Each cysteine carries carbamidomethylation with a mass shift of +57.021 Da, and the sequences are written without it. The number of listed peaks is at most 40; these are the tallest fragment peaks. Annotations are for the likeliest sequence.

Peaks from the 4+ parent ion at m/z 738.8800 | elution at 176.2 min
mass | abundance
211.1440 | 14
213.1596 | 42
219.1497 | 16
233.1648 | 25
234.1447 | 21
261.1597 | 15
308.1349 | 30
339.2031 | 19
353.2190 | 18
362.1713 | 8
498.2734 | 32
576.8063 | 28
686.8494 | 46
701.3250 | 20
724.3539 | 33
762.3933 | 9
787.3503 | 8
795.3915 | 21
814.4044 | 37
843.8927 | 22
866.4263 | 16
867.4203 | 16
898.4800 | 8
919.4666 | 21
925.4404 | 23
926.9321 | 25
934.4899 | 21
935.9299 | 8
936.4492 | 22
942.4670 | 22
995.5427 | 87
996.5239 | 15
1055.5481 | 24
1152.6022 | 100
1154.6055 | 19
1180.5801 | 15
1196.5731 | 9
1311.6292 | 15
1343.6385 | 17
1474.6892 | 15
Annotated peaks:
1152.6022 y10
213.1596 b2
814.4044 y7
576.8063 y10^2
1055.5481 y9
925.4404 y8-NH3
942.4670 y8
234.1447 y2
701.3250 y6
339.2031 int(PLQ)
996.5239 b18-H2O^2
762.3933 b14^2
First choice: LVMGGPQQLYHLDAYIPLQINSHESK as its M+1 isotope
Estimated probability: 0.60
Other candidates: LVMGGPQ(deam)QLYHLDAYIPLQINSHESK, 0.15; LVMGGPQQ(deam)LYHLDAYIPLQINSHESK, 0.15
From protein: PIH1 domain-containing protein 1 (PIH1D1, Q9NWS0)
Protein positions: 244-269

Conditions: The biological material was derived from Homo sapiens. Sample details: material: colon mucosa biopsy (sigmoid); clinical group: healthy control; method: nanoLC C18, Q Exactive Plus, positive DDA, label-free. Proteins were subjected to digestion with trypsin. Fragment ions were generated by HCD.